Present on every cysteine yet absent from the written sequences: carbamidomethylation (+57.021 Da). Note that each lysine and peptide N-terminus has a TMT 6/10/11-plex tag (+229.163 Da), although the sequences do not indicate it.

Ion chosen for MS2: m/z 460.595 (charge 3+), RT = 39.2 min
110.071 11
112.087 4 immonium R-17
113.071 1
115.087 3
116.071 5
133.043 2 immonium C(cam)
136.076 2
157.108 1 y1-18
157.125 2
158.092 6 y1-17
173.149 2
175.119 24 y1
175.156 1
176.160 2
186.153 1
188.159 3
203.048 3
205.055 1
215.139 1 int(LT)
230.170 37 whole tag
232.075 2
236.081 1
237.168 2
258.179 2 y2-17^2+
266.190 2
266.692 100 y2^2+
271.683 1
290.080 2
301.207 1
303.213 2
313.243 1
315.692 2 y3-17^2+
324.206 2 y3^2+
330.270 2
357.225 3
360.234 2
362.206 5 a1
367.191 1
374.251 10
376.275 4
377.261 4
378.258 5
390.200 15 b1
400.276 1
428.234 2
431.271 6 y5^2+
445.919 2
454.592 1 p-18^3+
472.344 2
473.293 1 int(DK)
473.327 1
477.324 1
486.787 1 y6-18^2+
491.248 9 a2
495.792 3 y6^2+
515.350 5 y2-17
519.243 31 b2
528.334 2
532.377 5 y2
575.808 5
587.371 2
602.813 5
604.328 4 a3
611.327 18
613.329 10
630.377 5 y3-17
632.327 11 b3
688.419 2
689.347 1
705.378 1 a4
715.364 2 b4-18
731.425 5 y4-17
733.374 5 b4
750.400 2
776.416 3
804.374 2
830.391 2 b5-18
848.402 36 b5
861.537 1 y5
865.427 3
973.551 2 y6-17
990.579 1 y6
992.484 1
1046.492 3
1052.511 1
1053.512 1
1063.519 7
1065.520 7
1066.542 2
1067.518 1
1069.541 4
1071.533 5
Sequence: CELTDKR
ID confidence: 0.99
Modifications: only the fixed ones
Elemental formula: C52[13C]8H104N14[15N]2O18S
Calculated mass: 1378.7644 Da
Matched intensity: 66%
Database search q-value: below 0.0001
Measured neutral mass: 1378.763 Da

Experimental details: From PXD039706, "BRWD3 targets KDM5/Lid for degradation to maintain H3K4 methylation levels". The biological source of the sample is Drosophila melanogaster. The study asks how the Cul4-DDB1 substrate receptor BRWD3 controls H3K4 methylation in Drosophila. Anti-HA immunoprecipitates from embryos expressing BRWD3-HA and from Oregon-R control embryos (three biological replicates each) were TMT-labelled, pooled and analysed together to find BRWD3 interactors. Conditions of this sample: material: embryos; time: 18-24 h after egg laying; extract: anti-HA immunoprecipitation; mixed conditions: BRWD3-HA IP and Oregon-R control IP, 3 replicates each. Peptides were produced with trypsin as the protease. These are HCD spectra acquired on Orbitrap Fusion.